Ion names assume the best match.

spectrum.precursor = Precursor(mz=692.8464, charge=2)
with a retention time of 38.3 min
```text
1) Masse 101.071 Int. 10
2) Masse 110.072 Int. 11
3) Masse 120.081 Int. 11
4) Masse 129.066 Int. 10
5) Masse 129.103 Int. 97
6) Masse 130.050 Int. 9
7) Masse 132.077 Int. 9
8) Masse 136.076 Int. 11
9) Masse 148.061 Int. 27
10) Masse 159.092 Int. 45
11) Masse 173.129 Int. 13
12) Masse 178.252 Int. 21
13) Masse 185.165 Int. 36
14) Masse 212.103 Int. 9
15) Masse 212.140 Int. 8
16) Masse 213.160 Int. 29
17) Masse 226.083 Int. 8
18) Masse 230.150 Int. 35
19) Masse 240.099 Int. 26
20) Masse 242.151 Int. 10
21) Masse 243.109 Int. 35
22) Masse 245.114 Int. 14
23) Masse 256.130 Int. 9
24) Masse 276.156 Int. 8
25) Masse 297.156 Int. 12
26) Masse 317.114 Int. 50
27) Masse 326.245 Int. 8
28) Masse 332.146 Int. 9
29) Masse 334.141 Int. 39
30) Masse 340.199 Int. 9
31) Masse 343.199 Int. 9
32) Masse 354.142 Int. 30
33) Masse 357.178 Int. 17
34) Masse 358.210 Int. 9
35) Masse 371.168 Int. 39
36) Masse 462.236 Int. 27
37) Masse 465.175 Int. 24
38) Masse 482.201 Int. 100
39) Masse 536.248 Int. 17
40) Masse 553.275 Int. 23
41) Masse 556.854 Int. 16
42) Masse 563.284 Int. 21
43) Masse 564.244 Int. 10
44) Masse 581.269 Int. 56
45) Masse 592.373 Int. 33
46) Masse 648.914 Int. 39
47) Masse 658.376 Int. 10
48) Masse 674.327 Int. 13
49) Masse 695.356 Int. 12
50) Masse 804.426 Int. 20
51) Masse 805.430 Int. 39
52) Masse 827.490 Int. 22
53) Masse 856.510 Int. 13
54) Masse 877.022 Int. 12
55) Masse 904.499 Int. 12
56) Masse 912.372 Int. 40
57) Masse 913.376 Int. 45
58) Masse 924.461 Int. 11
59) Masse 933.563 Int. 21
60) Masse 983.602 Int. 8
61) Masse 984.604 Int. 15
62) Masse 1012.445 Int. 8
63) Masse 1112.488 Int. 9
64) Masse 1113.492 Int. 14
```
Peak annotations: 148.061 -> y1 +E, 334.141 -> y2 +W, 462.236 -> y3 +K, 563.284 -> y4 +T, 804.426 -> y6 +LQ, 240.099 -> b2 +[Gln->pyro-Glu]-QQ, 354.142 -> b3 +N, 482.201 -> b4 +Q, 581.269 -> b5 +V, 130.050 -> y1-H2O, 465.175 -> b4-NH3, 564.244 -> b5-NH3, 212.103 -> a2, 553.275 -> a5, 340.199 -> internal-QTK-H2O, 343.199 -> internal-LQT, 358.210 -> internal-QTK, 371.168 -> internal-QNQ, 101.071 -> imm. Q, 159.092 -> imm. W
Candidate: [Gln->pyro-Glu]-QQNQVLQTKWE (confidence 99%)
Modified residues: cyclisation to pyroglutamate on the N-terminus | Chemical formula: C61H93N17O20 | Precursor error: -0.0 ppm | Matched intensity: 38% | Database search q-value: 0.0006 | Order taken from the database: Q1-Q2, L6-Q7

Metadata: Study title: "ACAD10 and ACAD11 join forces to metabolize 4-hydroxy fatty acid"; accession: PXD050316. The sample was obtained from Homo sapiens. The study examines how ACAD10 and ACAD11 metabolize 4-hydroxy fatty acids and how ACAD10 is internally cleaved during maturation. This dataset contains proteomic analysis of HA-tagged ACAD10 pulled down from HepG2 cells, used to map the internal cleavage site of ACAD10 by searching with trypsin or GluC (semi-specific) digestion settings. Conditions of this sample: material: cell lysate affinity pull-down; extract: anti-HA pull-down. The digesting enzyme was Glu-C. Recorded with HCD fragmentation (instrument: Orbitrap Fusion Lumos).